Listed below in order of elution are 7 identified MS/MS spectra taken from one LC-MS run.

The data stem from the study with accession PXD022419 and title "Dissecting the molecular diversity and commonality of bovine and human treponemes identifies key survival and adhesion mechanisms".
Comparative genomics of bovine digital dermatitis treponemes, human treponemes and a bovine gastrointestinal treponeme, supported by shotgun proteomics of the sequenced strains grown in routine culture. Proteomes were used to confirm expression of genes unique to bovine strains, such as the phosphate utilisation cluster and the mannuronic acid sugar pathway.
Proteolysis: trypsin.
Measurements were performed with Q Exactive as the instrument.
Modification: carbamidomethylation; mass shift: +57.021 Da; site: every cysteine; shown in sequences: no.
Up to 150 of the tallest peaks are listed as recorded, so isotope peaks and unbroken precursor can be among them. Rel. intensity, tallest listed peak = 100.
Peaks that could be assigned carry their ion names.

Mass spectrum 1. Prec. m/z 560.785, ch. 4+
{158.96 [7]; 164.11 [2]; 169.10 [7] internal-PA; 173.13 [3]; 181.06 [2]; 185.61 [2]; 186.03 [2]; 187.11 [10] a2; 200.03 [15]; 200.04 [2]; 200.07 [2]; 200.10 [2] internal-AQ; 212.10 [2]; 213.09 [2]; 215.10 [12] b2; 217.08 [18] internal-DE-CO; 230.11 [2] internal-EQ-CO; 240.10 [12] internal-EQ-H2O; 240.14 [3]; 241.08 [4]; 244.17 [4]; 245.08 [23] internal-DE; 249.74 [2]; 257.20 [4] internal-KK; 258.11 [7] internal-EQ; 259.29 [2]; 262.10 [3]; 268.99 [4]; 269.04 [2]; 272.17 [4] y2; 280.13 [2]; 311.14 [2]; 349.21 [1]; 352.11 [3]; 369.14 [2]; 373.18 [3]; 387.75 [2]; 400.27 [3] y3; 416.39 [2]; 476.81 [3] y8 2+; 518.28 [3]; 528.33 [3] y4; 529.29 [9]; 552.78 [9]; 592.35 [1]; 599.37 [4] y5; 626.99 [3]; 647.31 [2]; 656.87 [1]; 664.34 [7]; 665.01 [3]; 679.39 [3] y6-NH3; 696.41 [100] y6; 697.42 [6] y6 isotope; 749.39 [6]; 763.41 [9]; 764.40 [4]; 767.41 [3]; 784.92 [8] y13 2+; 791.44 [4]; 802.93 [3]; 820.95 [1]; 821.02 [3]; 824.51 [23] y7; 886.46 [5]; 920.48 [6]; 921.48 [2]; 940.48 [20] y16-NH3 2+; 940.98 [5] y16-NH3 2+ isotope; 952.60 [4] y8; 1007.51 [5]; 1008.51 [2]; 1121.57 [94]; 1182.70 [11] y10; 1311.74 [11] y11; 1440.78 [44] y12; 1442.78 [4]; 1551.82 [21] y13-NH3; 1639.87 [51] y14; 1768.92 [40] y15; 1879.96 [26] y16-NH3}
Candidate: VDEQEAQEETEKKPAQKPR [high, 99%]
Elemental formula: C93H154N28O36
Calculated monoisotopic mass: 2239.1081 Da
From protein: Transcription termination factor Rho (rho, A0A0B7H1W5)

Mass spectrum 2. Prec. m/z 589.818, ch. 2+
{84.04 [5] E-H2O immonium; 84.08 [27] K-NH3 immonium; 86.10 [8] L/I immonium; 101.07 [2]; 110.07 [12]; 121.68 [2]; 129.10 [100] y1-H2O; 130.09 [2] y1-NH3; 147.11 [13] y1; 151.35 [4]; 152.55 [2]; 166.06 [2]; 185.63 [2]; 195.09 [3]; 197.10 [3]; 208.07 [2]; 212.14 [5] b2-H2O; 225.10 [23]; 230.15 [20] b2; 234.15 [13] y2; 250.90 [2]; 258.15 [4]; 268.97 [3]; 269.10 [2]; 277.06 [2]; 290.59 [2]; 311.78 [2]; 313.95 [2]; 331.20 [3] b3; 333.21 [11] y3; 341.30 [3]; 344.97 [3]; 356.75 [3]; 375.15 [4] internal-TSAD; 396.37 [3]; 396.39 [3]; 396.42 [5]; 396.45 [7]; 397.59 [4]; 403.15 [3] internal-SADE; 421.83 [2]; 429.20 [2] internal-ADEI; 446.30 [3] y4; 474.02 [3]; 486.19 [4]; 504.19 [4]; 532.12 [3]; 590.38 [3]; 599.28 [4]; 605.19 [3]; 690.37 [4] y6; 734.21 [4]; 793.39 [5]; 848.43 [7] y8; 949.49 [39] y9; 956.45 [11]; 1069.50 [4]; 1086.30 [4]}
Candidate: TKTSADEIVSK [high, 99%]
Elemental formula: C49H87N13O20
Calculated monoisotopic mass: 1177.6190 Da
From protein: NAD(P)-dependent oxidoreductase (ykwC, A0A0B7GUF0)

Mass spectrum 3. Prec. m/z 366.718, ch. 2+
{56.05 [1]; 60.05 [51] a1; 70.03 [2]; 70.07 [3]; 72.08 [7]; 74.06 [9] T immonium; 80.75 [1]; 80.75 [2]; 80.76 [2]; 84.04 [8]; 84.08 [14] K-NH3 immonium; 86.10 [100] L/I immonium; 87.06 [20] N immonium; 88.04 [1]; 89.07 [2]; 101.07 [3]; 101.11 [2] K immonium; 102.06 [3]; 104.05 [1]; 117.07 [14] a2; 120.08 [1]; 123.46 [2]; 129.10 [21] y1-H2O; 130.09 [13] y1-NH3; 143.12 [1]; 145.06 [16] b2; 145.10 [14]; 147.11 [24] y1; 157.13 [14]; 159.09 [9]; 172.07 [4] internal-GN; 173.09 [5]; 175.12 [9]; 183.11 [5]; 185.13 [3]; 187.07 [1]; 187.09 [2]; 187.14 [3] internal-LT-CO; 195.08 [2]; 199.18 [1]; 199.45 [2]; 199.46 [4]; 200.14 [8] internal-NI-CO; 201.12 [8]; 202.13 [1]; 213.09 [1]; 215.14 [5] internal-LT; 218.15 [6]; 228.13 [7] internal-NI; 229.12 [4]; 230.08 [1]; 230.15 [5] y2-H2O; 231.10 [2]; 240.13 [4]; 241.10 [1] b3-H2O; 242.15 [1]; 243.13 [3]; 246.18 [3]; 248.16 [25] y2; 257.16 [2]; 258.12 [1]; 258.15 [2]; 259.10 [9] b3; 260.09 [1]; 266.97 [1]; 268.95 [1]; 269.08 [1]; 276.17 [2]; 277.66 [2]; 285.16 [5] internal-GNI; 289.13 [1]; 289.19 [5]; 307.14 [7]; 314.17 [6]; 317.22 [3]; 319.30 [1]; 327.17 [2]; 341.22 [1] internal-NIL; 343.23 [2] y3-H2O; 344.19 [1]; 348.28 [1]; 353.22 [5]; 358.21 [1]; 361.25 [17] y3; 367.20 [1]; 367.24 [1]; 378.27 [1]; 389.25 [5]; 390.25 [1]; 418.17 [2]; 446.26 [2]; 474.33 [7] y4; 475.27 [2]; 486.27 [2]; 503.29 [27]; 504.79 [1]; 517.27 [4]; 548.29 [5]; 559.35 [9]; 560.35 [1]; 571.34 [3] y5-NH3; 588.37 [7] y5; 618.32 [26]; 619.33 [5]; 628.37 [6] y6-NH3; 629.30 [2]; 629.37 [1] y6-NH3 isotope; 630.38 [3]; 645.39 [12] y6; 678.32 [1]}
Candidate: SGNILTK [high, 99%]
Elemental formula: C31H57N9O11
Calculated monoisotopic mass: 731.4178 Da
From protein: Protein-export membrane protein SecG (secG, A0A0B7GQC7)
Likely also present: TAIEAVK/2 at m/z 366.22, with b2 173.09, y2 246.18, y3 317.22, y4 446.26, y5 559.35, y6 630.38

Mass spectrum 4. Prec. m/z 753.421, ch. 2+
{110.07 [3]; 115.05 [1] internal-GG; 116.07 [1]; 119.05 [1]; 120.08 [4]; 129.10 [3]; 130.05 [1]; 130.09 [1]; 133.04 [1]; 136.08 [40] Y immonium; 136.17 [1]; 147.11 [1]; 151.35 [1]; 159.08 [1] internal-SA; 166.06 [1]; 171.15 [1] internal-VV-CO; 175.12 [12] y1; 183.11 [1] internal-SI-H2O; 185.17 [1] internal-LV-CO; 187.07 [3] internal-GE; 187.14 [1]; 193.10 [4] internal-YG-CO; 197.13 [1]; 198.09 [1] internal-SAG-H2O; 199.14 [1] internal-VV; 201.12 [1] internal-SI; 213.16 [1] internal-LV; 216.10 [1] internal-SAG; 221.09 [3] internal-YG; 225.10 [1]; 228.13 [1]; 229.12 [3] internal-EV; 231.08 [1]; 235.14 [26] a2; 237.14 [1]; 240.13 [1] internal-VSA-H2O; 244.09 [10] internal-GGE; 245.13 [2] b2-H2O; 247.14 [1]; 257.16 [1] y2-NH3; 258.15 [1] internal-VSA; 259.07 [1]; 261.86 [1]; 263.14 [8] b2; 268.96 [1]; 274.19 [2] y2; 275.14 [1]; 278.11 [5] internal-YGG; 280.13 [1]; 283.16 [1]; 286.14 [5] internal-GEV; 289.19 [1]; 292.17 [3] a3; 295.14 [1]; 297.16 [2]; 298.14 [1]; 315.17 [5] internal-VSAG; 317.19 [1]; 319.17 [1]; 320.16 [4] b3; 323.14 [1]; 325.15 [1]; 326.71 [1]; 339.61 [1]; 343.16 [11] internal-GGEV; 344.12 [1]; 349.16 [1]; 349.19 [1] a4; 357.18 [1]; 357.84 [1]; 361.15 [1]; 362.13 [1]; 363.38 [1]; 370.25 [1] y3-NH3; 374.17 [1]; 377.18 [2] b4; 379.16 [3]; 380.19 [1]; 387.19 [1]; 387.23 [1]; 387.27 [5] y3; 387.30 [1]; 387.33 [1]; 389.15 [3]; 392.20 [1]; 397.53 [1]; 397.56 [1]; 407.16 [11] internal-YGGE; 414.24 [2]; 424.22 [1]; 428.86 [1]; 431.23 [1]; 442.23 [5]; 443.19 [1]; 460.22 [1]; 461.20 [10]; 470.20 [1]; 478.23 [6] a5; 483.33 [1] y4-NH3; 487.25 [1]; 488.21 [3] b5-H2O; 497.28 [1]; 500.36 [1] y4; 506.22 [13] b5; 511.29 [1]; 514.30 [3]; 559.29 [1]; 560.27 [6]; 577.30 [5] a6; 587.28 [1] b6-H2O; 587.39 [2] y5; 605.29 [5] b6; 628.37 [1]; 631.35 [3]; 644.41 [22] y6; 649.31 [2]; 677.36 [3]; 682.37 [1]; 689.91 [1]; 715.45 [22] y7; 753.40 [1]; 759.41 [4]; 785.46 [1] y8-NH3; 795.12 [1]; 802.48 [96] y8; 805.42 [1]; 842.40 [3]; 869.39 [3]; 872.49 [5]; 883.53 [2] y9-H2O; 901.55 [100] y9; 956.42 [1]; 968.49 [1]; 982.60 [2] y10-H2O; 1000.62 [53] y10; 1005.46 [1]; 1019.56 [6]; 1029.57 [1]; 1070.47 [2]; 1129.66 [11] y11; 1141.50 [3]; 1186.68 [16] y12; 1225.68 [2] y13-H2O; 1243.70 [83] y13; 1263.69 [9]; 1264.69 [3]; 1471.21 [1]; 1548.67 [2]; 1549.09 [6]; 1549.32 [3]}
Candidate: VYGGEVVSAGSILVR [high, 99%]
Elemental formula: C67H112N18O21
Calculated monoisotopic mass: 1504.8249 Da
From protein: Large ribosomal subunit protein bL27 (rpmA, A0A0B7GYD3)

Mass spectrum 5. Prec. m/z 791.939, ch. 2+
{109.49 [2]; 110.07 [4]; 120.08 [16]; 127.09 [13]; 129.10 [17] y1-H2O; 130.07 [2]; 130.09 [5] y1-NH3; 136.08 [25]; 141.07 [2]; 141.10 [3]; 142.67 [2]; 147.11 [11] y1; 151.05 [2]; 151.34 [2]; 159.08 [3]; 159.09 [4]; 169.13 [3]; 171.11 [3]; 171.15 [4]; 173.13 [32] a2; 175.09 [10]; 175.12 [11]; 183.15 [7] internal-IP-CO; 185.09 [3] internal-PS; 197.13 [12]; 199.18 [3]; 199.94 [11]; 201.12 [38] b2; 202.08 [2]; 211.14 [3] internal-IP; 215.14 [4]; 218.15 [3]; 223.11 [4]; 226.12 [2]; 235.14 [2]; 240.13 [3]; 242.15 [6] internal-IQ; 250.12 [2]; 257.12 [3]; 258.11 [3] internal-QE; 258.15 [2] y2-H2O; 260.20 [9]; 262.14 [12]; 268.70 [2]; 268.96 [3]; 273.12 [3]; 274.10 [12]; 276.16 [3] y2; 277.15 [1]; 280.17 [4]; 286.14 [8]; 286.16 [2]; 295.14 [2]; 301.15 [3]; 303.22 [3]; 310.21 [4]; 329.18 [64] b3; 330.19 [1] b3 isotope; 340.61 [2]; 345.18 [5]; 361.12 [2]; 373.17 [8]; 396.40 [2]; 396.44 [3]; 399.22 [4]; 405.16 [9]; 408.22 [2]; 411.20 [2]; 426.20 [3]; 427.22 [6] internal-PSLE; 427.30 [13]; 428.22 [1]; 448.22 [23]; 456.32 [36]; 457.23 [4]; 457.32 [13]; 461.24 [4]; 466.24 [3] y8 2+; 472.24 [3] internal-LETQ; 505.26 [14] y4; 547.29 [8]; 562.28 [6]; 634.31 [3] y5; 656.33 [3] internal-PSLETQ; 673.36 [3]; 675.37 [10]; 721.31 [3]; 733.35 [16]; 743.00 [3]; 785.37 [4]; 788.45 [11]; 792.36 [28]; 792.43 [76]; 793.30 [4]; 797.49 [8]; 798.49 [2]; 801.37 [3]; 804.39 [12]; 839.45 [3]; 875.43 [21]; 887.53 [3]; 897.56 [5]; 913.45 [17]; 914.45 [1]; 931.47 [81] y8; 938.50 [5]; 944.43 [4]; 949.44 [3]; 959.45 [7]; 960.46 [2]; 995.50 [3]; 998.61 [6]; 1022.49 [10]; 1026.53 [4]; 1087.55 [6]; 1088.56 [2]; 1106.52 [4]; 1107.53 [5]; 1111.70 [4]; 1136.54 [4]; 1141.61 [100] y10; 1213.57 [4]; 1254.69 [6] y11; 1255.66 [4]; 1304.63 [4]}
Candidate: SIQIPIPSLETQEK [high, 99%]
Elemental formula: C70H119N17O24
Calculated monoisotopic mass: 1581.8614 Da
From protein: Restriction endonuclease subunit S (FUT82_15325, A0AAE6IWD1)
Likely also present: VVTELEKNNDLYAVIITGAGEK/3 at m/z 792.76, with y5 461.24, y6 562.28, y7 675.37, y8 788.45, b11 1255.66

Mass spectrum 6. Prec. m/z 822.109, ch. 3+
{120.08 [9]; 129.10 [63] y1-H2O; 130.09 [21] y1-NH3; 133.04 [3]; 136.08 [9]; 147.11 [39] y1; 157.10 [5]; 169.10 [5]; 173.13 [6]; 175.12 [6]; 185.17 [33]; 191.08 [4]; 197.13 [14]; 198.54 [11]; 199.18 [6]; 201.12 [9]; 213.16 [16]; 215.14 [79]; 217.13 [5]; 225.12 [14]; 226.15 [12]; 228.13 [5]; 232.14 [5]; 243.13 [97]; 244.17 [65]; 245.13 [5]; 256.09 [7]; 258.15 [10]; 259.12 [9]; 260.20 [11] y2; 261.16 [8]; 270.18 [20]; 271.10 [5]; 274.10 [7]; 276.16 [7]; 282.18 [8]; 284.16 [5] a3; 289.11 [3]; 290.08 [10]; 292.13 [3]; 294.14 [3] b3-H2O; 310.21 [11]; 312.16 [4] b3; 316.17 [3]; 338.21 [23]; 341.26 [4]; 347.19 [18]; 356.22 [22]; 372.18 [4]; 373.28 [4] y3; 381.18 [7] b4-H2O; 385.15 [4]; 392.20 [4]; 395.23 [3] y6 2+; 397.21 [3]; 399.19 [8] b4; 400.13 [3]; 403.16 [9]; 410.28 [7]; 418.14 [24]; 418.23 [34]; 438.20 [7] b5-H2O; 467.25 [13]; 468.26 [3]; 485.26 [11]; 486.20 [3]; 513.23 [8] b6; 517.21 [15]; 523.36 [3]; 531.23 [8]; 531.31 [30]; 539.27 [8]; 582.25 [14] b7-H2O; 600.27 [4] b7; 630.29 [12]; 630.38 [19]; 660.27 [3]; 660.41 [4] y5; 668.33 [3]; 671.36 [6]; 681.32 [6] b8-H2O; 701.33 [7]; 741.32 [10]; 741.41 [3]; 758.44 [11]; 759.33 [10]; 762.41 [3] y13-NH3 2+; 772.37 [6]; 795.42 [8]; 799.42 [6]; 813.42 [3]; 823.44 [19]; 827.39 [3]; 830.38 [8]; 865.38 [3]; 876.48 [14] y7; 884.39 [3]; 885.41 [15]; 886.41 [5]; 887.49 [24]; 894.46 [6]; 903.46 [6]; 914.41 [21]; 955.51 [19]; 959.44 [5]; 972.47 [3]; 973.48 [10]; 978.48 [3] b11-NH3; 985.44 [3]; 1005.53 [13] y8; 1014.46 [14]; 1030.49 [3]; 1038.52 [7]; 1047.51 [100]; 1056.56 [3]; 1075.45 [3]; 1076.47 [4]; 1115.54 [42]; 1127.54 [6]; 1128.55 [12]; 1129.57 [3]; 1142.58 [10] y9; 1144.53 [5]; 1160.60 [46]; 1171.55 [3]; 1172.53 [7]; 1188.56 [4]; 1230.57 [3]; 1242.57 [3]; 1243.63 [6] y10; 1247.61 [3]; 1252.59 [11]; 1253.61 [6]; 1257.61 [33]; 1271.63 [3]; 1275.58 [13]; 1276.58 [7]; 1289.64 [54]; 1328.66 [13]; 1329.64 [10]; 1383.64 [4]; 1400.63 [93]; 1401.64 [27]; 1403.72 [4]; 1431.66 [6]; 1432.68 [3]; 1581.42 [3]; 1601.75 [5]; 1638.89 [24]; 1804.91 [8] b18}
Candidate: [-17.0265]-QSISGGSVKPALLTHESEWTLLK [fairly high, 85%]
Elemental formula: C111H178N28O35
Calculated monoisotopic mass: 2463.3009 Da
From protein: Arginine--tRNA ligase (argS, A0AAE6IVN8)
Likely also present: ELIEICEQVLAAEK/2 at m/z 822.94, with b2 243.13, y2 276.16, y3 347.19, b3 356.22, y4 418.23, b4 485.26, y5 531.31, y6 630.38, y7 758.44, y8 887.49, y9 1047.51, y10 1160.60, y11 1289.64

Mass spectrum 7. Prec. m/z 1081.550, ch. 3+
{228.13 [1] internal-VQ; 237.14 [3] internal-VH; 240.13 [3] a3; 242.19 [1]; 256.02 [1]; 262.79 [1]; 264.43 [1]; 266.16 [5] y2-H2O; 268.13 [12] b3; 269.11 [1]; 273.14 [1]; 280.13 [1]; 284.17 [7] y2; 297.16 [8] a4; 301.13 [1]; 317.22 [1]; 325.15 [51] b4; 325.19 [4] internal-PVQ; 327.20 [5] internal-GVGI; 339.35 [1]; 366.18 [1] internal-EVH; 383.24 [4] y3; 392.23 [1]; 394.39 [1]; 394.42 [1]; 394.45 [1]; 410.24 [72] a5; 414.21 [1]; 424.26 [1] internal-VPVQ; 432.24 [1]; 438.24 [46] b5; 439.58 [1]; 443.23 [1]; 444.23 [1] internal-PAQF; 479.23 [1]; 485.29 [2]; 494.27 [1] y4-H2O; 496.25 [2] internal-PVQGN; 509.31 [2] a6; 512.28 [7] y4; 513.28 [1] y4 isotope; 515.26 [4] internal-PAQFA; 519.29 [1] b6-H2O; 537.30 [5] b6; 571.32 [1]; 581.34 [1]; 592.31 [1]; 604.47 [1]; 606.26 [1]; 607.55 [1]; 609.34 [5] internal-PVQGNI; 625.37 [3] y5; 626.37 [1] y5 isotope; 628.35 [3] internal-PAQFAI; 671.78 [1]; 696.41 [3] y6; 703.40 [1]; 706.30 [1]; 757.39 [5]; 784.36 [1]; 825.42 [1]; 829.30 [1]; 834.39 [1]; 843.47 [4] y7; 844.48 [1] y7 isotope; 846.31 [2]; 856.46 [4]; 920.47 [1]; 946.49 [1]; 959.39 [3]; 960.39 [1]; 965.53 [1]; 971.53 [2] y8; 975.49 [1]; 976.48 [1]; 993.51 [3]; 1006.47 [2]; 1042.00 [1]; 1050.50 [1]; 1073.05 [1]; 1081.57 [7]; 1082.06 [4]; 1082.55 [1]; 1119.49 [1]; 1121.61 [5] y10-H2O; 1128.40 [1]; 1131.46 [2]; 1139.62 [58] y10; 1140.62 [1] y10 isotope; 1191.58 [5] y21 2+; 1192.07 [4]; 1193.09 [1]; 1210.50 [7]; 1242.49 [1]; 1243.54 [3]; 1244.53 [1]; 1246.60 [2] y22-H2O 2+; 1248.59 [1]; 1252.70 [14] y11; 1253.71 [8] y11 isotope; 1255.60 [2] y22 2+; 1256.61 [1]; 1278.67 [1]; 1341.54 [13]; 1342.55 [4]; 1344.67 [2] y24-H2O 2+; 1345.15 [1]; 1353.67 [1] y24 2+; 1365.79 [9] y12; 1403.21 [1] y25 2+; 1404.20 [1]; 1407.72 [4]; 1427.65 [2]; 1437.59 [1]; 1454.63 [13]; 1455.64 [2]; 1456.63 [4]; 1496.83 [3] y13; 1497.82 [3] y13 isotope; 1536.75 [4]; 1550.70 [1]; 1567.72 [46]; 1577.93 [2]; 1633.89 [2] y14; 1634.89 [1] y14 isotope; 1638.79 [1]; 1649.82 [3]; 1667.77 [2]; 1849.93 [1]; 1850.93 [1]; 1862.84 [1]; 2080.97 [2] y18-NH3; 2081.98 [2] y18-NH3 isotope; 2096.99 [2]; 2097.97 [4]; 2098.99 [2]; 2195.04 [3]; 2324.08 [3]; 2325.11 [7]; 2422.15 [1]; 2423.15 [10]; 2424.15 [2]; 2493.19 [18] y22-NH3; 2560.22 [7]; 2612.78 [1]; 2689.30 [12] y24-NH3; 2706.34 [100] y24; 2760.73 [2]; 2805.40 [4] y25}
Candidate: [-17.0265]-QGVGIVPVQGNICSGCHMILPAQFAIEVHK [high, 99%]
Elemental formula: C143H228N40O40S3
Calculated monoisotopic mass: 3241.6199 Da
From protein: Nucleic acid-binding protein (FUT82_13300, A0A0B7GRU6)